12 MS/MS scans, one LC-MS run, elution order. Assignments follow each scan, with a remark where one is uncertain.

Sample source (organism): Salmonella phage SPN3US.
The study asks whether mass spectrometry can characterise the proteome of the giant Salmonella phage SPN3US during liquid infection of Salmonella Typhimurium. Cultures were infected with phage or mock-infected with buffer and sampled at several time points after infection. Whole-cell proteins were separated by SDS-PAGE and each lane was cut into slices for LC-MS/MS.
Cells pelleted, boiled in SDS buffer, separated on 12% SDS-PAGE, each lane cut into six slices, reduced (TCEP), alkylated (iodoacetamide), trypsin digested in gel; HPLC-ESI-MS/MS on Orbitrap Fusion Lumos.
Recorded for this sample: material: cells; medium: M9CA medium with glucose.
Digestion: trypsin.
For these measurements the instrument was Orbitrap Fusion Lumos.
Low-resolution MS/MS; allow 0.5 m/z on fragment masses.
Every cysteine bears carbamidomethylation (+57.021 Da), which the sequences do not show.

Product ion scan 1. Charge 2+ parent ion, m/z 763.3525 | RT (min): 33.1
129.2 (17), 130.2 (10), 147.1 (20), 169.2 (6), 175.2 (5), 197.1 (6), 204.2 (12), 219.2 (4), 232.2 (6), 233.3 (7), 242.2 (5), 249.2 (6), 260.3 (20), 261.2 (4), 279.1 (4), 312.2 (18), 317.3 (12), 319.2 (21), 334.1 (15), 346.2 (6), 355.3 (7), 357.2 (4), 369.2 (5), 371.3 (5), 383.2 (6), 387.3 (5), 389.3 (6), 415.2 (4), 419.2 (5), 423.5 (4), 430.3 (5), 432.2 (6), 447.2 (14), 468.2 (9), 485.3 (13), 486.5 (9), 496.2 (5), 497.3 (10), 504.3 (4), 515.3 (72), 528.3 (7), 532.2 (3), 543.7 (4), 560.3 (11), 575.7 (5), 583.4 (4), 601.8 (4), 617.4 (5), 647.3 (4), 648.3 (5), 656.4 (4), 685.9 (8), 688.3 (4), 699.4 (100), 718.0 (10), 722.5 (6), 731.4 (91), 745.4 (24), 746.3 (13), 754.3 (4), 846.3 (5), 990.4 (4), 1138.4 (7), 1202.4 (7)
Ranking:
* M[+15.9949]IDRDQAGSM[+15.9949]ELK, probability 99%
Chemical formula: C60H104N18O24S2 | Explained intensity: 23%
Fragment assignments: 147.1 = y1, 260.3 = y2, 389.3 = y3, 532.2 = b4, 647.3 = b5, 846.3 = b7, 990.4 = b9, 129.2 = y1-H2O, 242.2 = y2-H2O, 371.3 = y3-H2O, 515.3 = b4-NH3, 233.3 = a2, 504.3 = a4

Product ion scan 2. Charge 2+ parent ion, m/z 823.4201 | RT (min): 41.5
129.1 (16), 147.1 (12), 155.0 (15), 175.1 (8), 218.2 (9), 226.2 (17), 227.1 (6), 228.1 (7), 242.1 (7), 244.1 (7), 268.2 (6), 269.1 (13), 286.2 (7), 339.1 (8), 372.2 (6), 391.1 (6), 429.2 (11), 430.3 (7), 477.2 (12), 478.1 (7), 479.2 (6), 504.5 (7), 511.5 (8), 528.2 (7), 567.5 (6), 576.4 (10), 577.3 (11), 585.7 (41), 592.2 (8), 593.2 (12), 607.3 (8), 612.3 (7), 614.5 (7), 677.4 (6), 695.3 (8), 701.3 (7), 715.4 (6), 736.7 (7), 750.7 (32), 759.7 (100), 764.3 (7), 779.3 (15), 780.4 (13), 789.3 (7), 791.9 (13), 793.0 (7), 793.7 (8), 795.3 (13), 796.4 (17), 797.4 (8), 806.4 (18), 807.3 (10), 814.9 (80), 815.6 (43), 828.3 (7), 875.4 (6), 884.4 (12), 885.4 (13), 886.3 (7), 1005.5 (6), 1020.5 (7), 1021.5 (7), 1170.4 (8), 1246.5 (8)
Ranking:
* ERLEQLREDQMAK, probability 98%
Chemical formula: C67H116N22O24S | Explained intensity: 20%
Fragment assignments: 147.1 = y1, 218.2 = y2, 477.2 = y4, 592.2 = y5, 286.2 = b2, 528.2 = b4, 585.7 = b9^2+, 750.7 = b12^2+, 129.1 = y1-H2O, 268.2 = b2-H2O, 269.1 = b2-NH3

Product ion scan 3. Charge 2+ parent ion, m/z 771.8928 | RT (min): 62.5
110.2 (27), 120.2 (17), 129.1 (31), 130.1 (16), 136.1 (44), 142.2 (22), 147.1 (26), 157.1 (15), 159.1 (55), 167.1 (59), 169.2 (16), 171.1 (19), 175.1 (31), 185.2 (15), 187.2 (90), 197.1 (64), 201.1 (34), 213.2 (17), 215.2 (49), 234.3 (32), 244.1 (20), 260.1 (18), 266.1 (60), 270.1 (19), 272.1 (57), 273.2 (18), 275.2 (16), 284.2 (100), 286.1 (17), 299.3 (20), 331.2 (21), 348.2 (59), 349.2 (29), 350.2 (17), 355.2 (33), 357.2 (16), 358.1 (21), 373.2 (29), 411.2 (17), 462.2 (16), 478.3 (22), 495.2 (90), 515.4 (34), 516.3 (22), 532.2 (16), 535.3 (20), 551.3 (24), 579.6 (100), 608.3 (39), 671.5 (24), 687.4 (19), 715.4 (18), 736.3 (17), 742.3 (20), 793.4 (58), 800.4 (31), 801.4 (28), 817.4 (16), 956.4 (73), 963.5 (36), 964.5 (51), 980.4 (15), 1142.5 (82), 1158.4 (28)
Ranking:
* LTSVGEYGQIFNSK, probability 99%
Chemical formula: C69H107N17O23 | Explained intensity: 44% | Organism: Salmonella phage
Fragment assignments: 147.1 = y1, 234.3 = y2, 348.2 = y3, 495.2 = y4, 608.3 = y5, 736.3 = y6, 793.4 = y7, 956.4 = y8, 1142.5 = y10, 715.4 = y13^2+, 215.2 = b2, 129.1 = y1-H2O, 331.2 = y3-NH3, 478.3 = y4-NH3, 197.1 = b2-H2O, 284.2 = b3-H2O, 187.2 = a2, 373.2 = a4, 120.2 = Imm-F, 136.1 = Imm-Y

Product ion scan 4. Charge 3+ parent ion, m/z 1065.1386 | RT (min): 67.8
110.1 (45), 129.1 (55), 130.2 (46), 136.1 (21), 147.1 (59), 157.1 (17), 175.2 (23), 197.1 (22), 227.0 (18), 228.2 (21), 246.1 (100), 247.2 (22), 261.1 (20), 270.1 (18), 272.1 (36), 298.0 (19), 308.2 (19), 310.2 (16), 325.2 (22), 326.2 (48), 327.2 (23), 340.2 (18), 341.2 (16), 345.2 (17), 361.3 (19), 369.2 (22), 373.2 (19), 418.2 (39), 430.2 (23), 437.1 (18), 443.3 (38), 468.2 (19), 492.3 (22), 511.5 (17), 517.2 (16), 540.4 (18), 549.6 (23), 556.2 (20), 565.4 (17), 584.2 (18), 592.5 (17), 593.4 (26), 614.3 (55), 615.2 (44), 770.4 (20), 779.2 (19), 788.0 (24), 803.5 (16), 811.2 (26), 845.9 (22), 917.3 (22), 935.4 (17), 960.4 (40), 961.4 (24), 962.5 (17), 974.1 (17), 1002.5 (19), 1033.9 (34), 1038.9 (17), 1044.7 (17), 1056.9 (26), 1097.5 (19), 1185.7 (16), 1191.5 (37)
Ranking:
* CM[+15.9949]QM[+15.9949]AMHGVDTPIDYLNSHGTSTPVGDVK, probability 50%
* CM[+15.9949]QMAM[+15.9949]HGVDTPIDYLNSHGTSTPVGDVK, probability 25%
* CMQM[+15.9949]AM[+15.9949]HGVDTPIDYLNSHGTSTPVGDVK, probability 15%
Fragment assignments under the best match: 147.1 = y1, 246.1 = y2, 361.3 = y3, 418.2 = y4, 517.2 = y5, 614.3 = y6, 960.4 = y10, 1097.5 = y11, 788.0 = y15^2+, 129.1 = y1-H2O, 110.1 = Imm-H, 136.1 = Imm-Y, 961.4 = y10 isotope

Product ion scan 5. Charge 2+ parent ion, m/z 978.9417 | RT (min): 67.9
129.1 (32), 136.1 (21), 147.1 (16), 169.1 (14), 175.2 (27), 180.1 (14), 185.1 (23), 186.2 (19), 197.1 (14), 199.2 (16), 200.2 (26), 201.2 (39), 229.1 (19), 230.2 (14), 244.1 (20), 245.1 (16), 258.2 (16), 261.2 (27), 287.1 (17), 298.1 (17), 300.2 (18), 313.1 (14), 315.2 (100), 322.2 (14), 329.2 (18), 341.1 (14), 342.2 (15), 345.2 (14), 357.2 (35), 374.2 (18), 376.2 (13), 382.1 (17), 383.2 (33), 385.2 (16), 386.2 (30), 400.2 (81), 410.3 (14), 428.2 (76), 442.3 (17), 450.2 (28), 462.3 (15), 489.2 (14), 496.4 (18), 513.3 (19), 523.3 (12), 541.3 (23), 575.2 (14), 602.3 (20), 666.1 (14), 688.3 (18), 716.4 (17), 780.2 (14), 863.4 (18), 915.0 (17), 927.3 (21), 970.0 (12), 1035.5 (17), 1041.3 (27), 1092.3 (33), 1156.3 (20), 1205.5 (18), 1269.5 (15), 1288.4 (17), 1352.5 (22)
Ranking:
* AGADIIM[+15.9949]LDNFNTDQM[+15.9949]R, probability 99%
Chemical formula: C80H129N23O30S2 | Explained intensity: 44%
Fragment assignments: 175.2 = y1, 322.2 = y2, 450.2 = y3, 666.1 = y5, 780.2 = y6, 927.3 = y7, 1041.3 = y8, 1156.3 = y9, 1269.5 = y10, 915.0 = y15^2+, 129.1 = b2, 200.2 = b3, 315.2 = b4, 428.2 = b5, 541.3 = b6, 688.3 = b7, 410.3 = b5-H2O, 523.3 = b6-H2O, 287.1 = a4, 400.2 = a5, 513.3 = a6, 970.0 = prec-H2O^2+

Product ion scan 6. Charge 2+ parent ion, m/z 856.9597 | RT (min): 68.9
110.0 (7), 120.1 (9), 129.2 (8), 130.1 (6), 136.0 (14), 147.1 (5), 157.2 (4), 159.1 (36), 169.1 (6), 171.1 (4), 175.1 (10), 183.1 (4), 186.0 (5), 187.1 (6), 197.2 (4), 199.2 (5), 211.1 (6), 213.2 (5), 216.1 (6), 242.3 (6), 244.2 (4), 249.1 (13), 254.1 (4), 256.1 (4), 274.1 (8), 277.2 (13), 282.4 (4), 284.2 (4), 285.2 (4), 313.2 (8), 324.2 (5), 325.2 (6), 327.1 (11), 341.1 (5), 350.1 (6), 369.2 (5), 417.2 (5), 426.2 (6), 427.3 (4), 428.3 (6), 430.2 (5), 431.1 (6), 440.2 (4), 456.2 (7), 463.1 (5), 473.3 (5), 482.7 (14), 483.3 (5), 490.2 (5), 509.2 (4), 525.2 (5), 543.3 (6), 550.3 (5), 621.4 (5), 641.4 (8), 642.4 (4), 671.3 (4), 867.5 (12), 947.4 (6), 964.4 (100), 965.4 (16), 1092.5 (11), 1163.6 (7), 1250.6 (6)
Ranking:
* LYWSAQPPVQSPLAR, probability 99%
Chemical formula: C80H121N21O21 | Explained intensity: 56%
Fragment assignments: 175.1 = y1, 456.2 = y4, 543.3 = y5, 671.3 = y6, 867.5 = y8, 964.4 = y9, 482.7 = y9^2+, 1092.5 = y10, 1163.6 = y11, 1250.6 = y12, 277.2 = b2, 463.1 = b3, 550.3 = b4, 621.4 = b5, 341.1 = y3-H2O, 525.2 = y5-H2O, 947.4 = y9-NH3, 249.1 = a2, 136.0 = Imm-Y, 159.1 = Imm-W, 965.4 = y9 isotope

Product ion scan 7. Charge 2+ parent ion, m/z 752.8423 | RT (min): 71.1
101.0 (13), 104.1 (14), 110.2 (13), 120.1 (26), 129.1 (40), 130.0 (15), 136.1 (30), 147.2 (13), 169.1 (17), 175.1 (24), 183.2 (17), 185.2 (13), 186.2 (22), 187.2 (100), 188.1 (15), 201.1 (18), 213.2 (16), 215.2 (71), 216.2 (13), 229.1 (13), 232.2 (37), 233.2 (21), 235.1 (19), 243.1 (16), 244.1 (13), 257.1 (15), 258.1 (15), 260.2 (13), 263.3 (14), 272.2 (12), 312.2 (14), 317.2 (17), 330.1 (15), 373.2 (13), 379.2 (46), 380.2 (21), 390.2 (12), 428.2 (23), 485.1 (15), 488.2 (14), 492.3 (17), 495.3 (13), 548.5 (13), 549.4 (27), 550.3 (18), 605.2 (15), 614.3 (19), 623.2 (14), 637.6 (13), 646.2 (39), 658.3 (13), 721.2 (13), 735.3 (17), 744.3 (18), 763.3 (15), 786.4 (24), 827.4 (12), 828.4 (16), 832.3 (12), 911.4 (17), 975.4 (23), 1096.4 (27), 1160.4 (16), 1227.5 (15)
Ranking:
* TLMGQM[+15.9949]M[+15.9949]MGIFGR, probability 45%
* TLMGQM[+15.9949]MM[+15.9949]GIFGR, probability 35%
* TLM[+15.9949]GQMM[+15.9949]MGIFGR, probability 10%
Organism: Salmonella phage
Fragment assignments under the best match: 175.1 = y1, 232.2 = y2, 379.2 = y3, 492.3 = y4, 549.4 = y5, 827.4 = y7, 646.2 = y11^2+, 215.2 = b2, 187.2 = a2, 104.1 = Imm-M, 120.1 = Imm-F

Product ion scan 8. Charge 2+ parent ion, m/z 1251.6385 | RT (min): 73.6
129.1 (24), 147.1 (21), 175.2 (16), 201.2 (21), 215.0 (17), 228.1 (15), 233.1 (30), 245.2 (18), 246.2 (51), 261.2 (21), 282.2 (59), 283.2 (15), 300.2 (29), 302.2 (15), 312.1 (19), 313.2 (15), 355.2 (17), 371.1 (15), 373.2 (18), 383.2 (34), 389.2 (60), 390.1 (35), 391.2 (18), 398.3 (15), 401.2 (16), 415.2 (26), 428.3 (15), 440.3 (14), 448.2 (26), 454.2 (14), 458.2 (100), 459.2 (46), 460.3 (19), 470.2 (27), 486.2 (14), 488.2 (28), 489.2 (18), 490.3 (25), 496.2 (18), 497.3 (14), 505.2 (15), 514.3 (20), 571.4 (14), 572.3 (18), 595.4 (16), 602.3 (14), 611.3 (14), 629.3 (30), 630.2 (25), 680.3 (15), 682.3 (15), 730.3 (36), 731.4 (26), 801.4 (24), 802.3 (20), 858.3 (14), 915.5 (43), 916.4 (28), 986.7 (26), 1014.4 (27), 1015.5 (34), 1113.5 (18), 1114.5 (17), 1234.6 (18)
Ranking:
* VSLMTPYQVNQQVVNATGNPDVK, probability 98%
Chemical formula: C108H176N30O36S | Explained intensity: 37%
Fragment assignments: 147.1 = y1, 246.2 = y2, 458.2 = y4, 572.3 = y5, 730.3 = y7, 801.4 = y8, 915.5 = y9, 1014.4 = y10, 1113.5 = y11, 300.2 = b3, 129.1 = y1-H2O, 228.1 = y2-H2O, 440.3 = y4-H2O, 282.2 = b3-H2O, 514.3 = b5-H2O, 611.3 = b6-H2O or y6-H2O, 629.3 = y6 or b6, 916.4 = y9 isotope

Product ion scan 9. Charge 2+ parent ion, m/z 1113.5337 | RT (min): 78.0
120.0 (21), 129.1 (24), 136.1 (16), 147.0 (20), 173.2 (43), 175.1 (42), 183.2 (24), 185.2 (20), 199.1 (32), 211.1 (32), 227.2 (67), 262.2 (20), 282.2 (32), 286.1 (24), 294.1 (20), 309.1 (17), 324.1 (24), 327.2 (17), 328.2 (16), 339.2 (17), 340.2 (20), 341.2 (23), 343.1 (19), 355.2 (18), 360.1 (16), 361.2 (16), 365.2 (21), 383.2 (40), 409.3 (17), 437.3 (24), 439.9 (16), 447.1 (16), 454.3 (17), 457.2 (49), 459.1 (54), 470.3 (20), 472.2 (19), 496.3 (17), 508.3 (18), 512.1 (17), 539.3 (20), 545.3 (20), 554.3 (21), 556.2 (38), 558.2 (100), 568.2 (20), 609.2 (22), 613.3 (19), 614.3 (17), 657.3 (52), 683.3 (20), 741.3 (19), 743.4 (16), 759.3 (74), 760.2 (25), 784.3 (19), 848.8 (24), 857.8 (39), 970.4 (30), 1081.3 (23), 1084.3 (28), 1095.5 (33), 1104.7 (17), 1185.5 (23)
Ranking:
* TALPEPLATFTNGETEYTDR, probability 99%
Chemical formula: C97H148N24O36 | Explained intensity: 25% | Organism: Salmonella phage
Fragment assignments: 175.1 = y1, 554.3 = y4, 683.3 = y5, 784.3 = y6, 970.4 = y8, 1185.5 = y10, 857.8 = y15^2+, 173.2 = b2, 286.1 = b3, 383.2 = b4, 512.1 = b5, 609.2 = b6, 365.2 = b4-H2O, 355.2 = a4, 1104.7 = prec-H2O^2+, 120.0 = Imm-F, 136.1 = Imm-Y

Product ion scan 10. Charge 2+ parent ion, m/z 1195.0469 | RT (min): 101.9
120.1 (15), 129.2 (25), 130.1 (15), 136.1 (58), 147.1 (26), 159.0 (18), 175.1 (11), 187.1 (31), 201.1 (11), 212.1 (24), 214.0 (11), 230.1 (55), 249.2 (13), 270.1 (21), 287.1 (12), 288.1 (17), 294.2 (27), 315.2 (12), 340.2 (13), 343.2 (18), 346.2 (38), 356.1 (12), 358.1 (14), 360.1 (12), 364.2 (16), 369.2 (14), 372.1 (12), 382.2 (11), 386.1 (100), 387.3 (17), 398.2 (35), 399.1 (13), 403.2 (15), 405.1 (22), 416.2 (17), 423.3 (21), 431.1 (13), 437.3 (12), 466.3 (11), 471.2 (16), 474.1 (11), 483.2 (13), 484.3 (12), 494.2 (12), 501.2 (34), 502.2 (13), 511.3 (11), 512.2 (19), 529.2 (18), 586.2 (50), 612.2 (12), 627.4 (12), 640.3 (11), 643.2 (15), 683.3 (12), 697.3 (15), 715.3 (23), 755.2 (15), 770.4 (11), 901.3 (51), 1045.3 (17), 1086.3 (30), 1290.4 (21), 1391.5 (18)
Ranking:
* LSYIGFTNFDWGSDLGDDPNR, probability 90%
Chemical formula: C107H149N27O36 | Explained intensity: 31%
Fragment assignments: 175.1 = y1, 386.1 = y3, 501.2 = y4, 901.3 = y8, 1045.3 = y10, 201.1 = b2, 364.2 = b3, 483.2 = y4-H2O, 346.2 = b3-H2O, 120.1 = Imm-F, 136.1 = Imm-Y, 159.0 = Imm-W, 387.3 = y3 isotope, 502.2 = y4 isotope

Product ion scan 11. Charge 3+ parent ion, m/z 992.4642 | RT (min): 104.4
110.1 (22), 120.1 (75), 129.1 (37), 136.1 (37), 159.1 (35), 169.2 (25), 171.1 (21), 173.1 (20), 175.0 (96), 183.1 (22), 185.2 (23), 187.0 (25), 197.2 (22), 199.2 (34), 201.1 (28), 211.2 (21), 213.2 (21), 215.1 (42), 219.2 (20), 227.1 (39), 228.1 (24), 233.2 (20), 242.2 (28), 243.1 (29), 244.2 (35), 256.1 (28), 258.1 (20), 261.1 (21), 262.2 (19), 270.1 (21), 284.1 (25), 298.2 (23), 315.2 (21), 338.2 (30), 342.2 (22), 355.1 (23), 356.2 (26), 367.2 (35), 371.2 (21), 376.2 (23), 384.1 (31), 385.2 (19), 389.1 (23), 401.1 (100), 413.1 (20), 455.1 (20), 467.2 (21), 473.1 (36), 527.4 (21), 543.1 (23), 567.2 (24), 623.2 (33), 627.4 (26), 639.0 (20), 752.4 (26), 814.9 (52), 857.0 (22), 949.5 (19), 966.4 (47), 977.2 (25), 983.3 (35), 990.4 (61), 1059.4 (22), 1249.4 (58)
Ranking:
* VFTGDQSLEINDFEMPWTLEGVEYR, probability 90%
Chemical formula: C134H195N31O44S | Explained intensity: 24% | Organism: Salmonella phage
Fragment assignments: 175.0 = y1, 338.2 = y2, 467.2 = y3, 623.2 = y5, 752.4 = y6, 966.4 = y8, 1249.4 = y10, 949.5 = y8-NH3 or a9, 120.1 = Imm-F, 136.1 = Imm-Y, 159.1 = Imm-W

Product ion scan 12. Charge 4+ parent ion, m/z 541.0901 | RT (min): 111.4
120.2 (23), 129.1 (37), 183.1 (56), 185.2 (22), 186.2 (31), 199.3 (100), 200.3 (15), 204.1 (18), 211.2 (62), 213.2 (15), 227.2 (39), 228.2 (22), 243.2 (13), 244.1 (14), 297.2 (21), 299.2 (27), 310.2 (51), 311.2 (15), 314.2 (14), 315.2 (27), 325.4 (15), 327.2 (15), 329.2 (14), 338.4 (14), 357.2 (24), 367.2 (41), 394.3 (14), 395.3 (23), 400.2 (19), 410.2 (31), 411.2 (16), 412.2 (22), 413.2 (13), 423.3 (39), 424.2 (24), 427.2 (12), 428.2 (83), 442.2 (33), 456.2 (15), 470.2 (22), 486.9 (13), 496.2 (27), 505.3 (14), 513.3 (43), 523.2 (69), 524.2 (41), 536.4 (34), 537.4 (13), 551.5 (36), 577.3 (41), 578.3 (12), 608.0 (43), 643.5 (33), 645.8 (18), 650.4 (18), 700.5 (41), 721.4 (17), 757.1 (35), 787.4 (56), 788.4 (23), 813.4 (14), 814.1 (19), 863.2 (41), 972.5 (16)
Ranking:
* LIPLVILNALEGKPLPIYGK, probability 99%
Chemical formula: C105H177N23O25 | Explained intensity: 42%
Fragment assignments: 204.1 = y2, 367.2 = y3, 577.3 = y5, 787.4 = y7, 394.3 = y7^2+, 972.5 = y9, 486.9 = y9^2+, 551.5 = y10^2+, 608.0 = y11^2+, 643.5 = y12^2+, 700.5 = y13^2+, 757.1 = y14^2+, 505.3 = y14^3+, 813.4 = y15^2+, 863.2 = y16^2+, 645.8 = y18^3+, 227.2 = b2, 536.4 = b5, 129.1 = y1-H2O, 186.2 = y2-H2O, 199.3 = a2, 537.4 = b5 isotope, 578.3 = y5 isotope, 788.4 = y7 isotope